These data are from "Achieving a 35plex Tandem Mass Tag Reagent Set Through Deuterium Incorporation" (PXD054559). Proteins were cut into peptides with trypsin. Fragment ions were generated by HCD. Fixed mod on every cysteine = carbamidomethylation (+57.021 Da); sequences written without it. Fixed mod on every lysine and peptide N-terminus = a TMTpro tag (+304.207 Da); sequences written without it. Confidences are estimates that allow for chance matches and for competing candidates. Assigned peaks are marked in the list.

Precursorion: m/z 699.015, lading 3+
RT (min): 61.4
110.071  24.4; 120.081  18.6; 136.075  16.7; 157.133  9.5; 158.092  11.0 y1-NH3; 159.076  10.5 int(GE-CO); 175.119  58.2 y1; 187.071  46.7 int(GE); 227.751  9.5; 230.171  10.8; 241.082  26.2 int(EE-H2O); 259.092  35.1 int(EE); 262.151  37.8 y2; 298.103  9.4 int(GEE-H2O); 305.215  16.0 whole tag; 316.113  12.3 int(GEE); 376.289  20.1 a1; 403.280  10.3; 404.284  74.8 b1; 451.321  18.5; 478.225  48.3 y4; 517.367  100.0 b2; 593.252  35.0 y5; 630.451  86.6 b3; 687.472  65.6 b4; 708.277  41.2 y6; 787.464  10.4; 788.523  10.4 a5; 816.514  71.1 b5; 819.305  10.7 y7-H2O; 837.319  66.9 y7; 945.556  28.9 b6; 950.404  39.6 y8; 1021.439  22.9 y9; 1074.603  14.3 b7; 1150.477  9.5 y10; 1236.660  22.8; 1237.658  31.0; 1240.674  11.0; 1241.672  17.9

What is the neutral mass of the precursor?
2094.023 Da, where the mass equals 3 times (m/z − 1.00728).

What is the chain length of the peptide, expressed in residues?
Residues: 16.

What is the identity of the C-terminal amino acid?
The residue is arginine (R).

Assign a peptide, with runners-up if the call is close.
VLLGEEEALEDDSESR
Certainty: firm

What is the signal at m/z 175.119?
What appears at m/z 175.119 is y1, namely the last residue (R), charge 1+.